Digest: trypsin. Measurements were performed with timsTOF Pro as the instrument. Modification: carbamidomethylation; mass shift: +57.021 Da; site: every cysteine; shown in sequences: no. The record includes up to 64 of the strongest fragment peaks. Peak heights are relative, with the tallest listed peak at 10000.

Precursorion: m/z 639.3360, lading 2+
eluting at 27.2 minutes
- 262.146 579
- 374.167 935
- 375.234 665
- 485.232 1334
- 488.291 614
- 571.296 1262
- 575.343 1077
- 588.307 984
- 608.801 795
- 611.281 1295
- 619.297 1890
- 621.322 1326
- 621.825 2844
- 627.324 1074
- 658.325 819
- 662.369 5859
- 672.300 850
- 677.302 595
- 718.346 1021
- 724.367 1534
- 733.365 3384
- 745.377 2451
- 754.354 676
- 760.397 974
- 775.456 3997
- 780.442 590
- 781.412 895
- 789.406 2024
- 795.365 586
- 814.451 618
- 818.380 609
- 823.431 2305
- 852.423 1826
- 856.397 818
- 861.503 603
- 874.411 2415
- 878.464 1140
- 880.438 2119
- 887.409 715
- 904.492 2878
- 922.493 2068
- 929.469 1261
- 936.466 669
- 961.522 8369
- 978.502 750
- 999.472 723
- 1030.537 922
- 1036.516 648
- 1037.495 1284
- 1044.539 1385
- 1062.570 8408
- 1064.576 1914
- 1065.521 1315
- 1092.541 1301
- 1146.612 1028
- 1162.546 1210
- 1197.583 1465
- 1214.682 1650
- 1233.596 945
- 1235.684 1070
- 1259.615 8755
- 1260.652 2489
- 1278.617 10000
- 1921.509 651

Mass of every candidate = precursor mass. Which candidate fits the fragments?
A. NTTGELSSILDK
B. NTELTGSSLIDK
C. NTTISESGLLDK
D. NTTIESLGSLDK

A = NTTGELSSILDK.

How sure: almost certain, 99%
Fragment assignments: y(5)+ (575.343), y(6)+ (662.369), y(7)+ (775.456), y(8)+ (904.492), y(9)+ (961.522), y(10)+ (1062.570), b(4)+ (374.167)